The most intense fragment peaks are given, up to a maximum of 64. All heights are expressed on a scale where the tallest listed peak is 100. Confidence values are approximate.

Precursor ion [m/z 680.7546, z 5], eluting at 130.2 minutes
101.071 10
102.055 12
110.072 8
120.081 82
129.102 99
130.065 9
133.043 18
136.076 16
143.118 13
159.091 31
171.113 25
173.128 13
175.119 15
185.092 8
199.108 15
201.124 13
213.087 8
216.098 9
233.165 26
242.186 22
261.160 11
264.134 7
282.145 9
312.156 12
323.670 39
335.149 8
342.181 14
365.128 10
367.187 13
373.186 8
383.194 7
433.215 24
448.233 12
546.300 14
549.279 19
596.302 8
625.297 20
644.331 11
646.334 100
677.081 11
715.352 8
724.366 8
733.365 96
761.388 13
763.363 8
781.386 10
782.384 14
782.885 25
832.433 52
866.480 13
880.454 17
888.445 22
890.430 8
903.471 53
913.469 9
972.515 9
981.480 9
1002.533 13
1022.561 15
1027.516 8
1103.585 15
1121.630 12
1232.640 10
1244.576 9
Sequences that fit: {"LKPPFPADVGVFGC[+57.0215]PTTVANVETVAVSPTIC[+57.0215]R": 0.90}
Calculated monoisotopic mass: 3398.7367 Da; Error: -0.0 ppm; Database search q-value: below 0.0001; Source protein: NADH dehydrogenase [ubiquinone] flavoprotein 1, mitochondrial (Ndufv1, Q91YT0); Location: 225-256
Matched peaks:
- 102.055: E immonium
- 120.081: F immonium
- 133.043: C(cam) immonium
- 143.118: int(VA-CO)
- 171.113: int(VA)
- 173.128: int(TV-CO)
- 175.119: y1
- 185.092: int(SP)
- 199.108: int(PT)
- 201.124: int(TV)
- 242.186: b2
- 323.670: y5²⁺
- 335.149: y2
- 342.181: int(PPF)
- 365.128: int(FGC[+57.0215])
- 367.187: y6²⁺
- 383.194: int(PADV)
- 448.233: y3
- 549.279: y4
- 625.297: int(PPFPAD)
- 646.334: y5
- 715.352: y6-H2O
- 733.365: y6
- 832.433: y7
- 866.480: b8
- 903.471: y8
- 1002.533: y9
- 1022.561: b10
- 1103.585: y10
- 1121.630: b11
- 1232.640: y11

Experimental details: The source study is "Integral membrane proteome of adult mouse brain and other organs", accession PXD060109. The material is from Mus musculus. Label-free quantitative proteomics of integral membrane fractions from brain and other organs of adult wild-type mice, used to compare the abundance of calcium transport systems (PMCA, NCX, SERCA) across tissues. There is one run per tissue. Recorded for this sample: genotype: wild type; material: heart; extract: integral membrane fraction (carbonate-extracted); time: adult. The proteins were cleaved with trypsin.